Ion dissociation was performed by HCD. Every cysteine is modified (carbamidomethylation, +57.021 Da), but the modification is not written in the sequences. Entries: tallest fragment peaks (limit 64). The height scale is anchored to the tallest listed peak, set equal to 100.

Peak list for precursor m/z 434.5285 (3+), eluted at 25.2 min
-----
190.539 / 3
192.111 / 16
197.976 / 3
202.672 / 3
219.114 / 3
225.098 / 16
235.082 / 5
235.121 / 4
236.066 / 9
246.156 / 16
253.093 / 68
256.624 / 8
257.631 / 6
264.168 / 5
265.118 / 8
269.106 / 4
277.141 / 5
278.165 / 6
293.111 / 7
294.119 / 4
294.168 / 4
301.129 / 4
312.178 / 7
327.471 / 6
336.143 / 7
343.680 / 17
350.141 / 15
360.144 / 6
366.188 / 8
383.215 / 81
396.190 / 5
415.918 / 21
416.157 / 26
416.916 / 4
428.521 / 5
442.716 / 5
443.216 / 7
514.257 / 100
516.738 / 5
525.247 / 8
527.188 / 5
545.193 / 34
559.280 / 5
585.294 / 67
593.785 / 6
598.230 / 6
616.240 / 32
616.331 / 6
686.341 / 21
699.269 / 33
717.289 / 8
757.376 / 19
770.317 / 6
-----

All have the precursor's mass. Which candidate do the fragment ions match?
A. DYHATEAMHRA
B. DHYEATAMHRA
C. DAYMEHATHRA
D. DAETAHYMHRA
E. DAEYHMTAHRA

B
Ion matches (b and y): 9 for A, 16 for B, 5 for C, 7 for D and 7 for E.

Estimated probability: 99%
Fragment assignments: 246.16 is y2, 383.22 is y3, 192.11 is y3++, 514.26 is y4, 257.63 is y4++, 585.29 is y5, 686.34 is y6, 343.68 is y6++, 757.38 is y7, 525.25 is y9++, 593.79 is y10++, 253.09 is b2, 416.16 is b3, 545.19 is b4, 616.24 is b5, 717.29 is b6, 366.19 is y3-NH3, 516.74 is y9-NH3++, 235.08 is b2-H2O, 527.19 is b4-H2O, 598.23 is b5-H2O, 699.27 is b6-H2O, 350.14 is b6-H2O++, 770.32 is b7-H2O, 225.10 is a2, 428.52 is p-H2O+++, 269.11 is int. MH, 294.17 is int. HR, 301.13 is int. HY